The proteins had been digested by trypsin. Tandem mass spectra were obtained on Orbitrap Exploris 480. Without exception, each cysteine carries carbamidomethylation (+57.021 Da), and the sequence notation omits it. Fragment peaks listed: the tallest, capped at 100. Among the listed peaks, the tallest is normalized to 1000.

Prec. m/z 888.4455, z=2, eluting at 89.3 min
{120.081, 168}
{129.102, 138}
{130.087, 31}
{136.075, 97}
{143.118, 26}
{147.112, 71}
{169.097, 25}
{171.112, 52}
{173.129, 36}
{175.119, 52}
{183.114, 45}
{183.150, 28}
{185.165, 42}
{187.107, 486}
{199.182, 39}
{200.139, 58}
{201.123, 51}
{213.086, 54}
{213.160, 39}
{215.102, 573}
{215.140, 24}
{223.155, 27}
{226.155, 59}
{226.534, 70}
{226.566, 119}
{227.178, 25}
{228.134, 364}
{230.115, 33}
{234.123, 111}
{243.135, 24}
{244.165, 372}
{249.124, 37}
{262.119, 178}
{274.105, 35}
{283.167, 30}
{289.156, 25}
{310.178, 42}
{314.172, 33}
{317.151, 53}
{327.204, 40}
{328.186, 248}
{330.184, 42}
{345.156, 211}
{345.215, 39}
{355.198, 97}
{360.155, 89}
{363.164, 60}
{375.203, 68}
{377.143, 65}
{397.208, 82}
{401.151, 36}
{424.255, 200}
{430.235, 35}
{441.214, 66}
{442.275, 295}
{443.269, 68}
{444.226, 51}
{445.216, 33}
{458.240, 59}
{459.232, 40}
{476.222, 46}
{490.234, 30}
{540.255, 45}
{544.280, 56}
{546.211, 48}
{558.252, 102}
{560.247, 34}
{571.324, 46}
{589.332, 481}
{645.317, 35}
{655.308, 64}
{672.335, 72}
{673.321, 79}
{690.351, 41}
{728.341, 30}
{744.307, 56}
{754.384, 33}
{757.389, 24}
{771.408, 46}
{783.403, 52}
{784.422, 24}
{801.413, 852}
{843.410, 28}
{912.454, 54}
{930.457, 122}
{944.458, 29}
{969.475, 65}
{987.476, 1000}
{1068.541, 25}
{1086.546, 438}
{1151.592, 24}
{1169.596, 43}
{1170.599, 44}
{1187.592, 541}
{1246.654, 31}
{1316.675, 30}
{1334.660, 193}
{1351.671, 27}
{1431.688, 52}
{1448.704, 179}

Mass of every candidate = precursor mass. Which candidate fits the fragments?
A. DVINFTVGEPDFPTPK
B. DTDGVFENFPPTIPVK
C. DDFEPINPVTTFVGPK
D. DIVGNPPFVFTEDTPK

(A)
Matches (b and y ions) = 15 for A, 2 for B, 2 for C and 9 for D.

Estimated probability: 0.99
Explained peaks:
- 147.112: y1
- 244.165: y2
- 345.215: y3
- 589.332: y5
- 801.413: y7
- 930.457: y8
- 987.476: y9
- 1086.546: y10
- 1187.592: y11
- 1334.660: y12
- 1448.704: y13
- 215.102: b2
- 328.186: b3
- 690.351: b6
- 1431.688: b13
- 129.102: y1-H2O
- 130.087: y1-NH3
- 226.155: y2-H2O
- 327.204: y3-H2O
- 424.255: y4-H2O
- 571.324: y5-H2O
- 783.403: y7-H2O
- 969.475: y9-H2O
- 1068.541: y10-H2O
- 310.178: b3-H2O
- 672.335: b6-H2O
- 673.321: b6-NH3
- 771.408: b7-H2O
- 187.107: a2
- 173.129: internal TV-CO
- 183.114: internal TV-H2O
- 185.165: internal VI-CO
- 200.139: internal IN-CO
- 201.123: internal TV
- 213.086: internal PD
- 213.160: internal VI
- 228.134: internal IN
- 234.123: internal NF-CO
- 249.124: internal FT
- 262.119: internal NF
- 345.156: internal NFT-H2O
- 360.155: internal PDF
- 363.164: internal NFT
- 375.203: internal INF
- 558.252: internal PDFPT
- 655.308: internal PDFPTP
- 120.081: imm F